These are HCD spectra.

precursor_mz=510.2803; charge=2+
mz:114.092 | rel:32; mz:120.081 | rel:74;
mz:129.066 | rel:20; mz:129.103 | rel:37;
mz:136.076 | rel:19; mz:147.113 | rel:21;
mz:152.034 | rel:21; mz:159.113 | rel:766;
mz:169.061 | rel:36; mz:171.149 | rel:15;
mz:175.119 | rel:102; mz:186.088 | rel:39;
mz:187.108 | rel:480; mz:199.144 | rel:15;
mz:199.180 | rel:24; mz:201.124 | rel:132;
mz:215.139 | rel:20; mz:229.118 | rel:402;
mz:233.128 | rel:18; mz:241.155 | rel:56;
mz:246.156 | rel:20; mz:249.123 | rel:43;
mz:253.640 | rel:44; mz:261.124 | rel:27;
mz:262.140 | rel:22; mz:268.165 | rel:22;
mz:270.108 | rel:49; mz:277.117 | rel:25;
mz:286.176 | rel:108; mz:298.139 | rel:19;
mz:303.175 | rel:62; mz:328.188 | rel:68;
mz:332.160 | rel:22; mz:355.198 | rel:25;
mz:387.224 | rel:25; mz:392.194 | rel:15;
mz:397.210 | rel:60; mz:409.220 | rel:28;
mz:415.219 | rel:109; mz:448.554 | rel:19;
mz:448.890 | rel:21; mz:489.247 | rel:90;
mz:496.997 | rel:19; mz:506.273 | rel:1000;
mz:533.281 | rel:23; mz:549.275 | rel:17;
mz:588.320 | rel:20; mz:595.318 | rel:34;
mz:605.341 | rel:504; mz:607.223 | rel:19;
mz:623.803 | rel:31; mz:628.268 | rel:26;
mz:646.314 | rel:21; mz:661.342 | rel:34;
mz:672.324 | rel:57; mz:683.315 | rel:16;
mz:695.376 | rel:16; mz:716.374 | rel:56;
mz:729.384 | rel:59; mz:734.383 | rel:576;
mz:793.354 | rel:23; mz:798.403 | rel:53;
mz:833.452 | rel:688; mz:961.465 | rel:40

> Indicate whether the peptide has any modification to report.
The answer is no.

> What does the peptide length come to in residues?
Residue count: 9.

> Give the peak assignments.
imm. Y at 136.076; a2 at 159.113; int(VV-CO) at 171.149; y1 at 175.119; b2 at 187.108; int(VV) at 199.144; int(VE-CO) at 201.124; int(VE) at 229.118; int(PY-CO) at 233.128; y2 at 246.156; y4²⁺ at 253.640; int(PY) at 261.124; b3-H2O at 268.165; b3 at 286.176; y5²⁺ at 303.175; int(VVE) at 328.188; int(PYA) at 332.160; a4 at 387.224; y3-NH3 at 392.194; b4-H2O at 397.210; y3 at 409.220; b4 at 415.219; y4-NH3 at 489.247; y4 at 506.273; y5-NH3 at 588.320; y5 at 605.341; y6-H2O at 716.374; y6 at 734.383; y7 at 833.452

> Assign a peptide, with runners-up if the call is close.
SVVEVPYAR
Match confidence: 0.99